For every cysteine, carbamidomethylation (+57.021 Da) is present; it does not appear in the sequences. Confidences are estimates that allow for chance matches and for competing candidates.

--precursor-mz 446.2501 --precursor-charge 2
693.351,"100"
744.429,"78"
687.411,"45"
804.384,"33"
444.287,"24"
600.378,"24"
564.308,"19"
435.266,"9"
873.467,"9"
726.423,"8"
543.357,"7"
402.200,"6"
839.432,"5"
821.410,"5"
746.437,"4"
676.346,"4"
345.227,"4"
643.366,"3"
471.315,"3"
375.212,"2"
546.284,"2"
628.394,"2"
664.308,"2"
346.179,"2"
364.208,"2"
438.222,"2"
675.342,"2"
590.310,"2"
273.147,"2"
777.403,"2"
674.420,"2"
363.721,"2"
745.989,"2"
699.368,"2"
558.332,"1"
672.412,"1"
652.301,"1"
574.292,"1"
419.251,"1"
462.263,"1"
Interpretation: FGSGVVVAR
P(correct): 99%
PTMs: none; Chemical formula: C40H66N12O11; Error: -13.2 ppm; Explained intensity: 45%; Source protein: SH3 domain-containing protein (PDIGIT_LOCUS4798, A0A9W4U964); Neutral mass: 890.486 Da; Order not shown by the fragments: V7-R9
Fragment assignments:
| m/z | ion |
|---|---|
| 345.227 | y3 |
| 364.208 | y8-NH3++ |
| 444.287 | y4 |
| 543.357 | y5 |
| 600.378 | y6 |
| 687.411 | y7 |
| 699.368 | b8-H2O |
| 726.423 | y8-H2O |
| 744.429 | y8 |

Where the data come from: The sample was prepared from Periconia digitata. Sample details: strain: Y3 (CNCM I-4278); material: mycelium. Digestion of the proteins employed trypsin. Tandem mass spectra were obtained on timsTOF Pro.